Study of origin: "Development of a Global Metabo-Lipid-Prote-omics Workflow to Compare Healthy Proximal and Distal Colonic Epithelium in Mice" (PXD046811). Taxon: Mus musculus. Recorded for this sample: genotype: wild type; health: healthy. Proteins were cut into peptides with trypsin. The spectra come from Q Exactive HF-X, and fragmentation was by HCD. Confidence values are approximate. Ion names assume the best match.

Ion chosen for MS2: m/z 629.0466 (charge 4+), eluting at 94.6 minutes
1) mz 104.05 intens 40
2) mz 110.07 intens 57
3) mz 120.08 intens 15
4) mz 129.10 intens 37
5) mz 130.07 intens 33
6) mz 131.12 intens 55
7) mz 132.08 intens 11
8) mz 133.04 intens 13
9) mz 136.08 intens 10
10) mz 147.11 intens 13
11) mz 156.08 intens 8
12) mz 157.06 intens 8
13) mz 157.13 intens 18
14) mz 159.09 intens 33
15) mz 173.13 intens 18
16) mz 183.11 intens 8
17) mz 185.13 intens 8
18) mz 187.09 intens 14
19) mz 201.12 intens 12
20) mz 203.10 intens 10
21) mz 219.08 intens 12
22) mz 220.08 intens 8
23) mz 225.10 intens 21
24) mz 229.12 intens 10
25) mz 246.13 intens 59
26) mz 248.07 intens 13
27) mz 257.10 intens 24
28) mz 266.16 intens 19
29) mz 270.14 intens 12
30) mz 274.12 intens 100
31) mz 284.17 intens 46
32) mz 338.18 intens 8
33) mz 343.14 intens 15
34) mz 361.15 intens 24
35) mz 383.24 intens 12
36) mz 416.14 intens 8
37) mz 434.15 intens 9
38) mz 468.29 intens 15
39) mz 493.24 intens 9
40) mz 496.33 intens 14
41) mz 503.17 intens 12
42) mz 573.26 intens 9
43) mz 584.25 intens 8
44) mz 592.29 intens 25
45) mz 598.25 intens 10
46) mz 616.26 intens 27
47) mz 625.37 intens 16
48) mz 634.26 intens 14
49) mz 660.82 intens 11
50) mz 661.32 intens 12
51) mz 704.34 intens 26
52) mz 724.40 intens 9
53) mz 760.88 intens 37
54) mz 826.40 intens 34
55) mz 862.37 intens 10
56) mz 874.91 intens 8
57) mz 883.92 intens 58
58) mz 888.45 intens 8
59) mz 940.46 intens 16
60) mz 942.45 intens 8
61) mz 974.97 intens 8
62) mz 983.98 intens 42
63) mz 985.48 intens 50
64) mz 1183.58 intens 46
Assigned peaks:
| m/z | ion |
|---|---|
| 147.11 | y1 +K |
| 284.17 | y2 +H |
| 383.24 | y3 +V |
| 496.33 | y4 +L |
| 625.37 | y5 +E |
| 1183.58 | y10 |
| 592.29 | y10++ |
| 660.82 | y11++ +H |
| 704.34 | y12++ +S |
| 760.88 | y13++ +L |
| 826.40 | y14++ +M |
| 883.92 | y15++ +D |
| 940.46 | y16++ +L |
| 983.98 | y17++ +S |
| 274.12 | b2 +IC(cam) |
| 361.15 | b3 +S |
| 634.26 | b5 +WS |
| 862.37 | b7 +LD |
| 129.10 | y1-H2O |
| 266.16 | y2-H2O |
| 874.91 | y15-H2O++ |
| 974.97 | y17-H2O++ |
| 343.14 | b3-H2O |
| 616.26 | b5-H2O |
| 246.13 | a2 |
| 173.13 | internal-SL-CO |
| 183.11 | internal-SL-H2O |
| 201.12 | internal-SL |
| 219.08 | internal-SM |
| 220.08 | internal-C(cam)S-CO |
| 225.10 | internal-SH |
| 229.12 | internal-LD |
| 248.07 | internal-C(cam)S |
| 338.18 | internal-LSH |
| 416.14 | internal-C(cam)SW-H2O |
| 434.15 | internal-C(cam)SW |
| 104.05 | Imm-M |
| 110.07 | Imm-H |
| 133.04 | Imm-C(cam) |
| 159.09 | Imm-W |
| 661.32 | y11++ M+1 |
Potential peptides:
  IC(cam)SWSLDMLSHPQDSMELVHK | almost certain
Modifications: carbamidomethylation on C2; Chemical formula: C108H169N29O34S3; Mass error: +1.0 ppm; Explained intensity: 73%; Bond coverage: 15 of 20; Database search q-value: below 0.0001; Residues the ladder does not order: I1-C2, P12-M16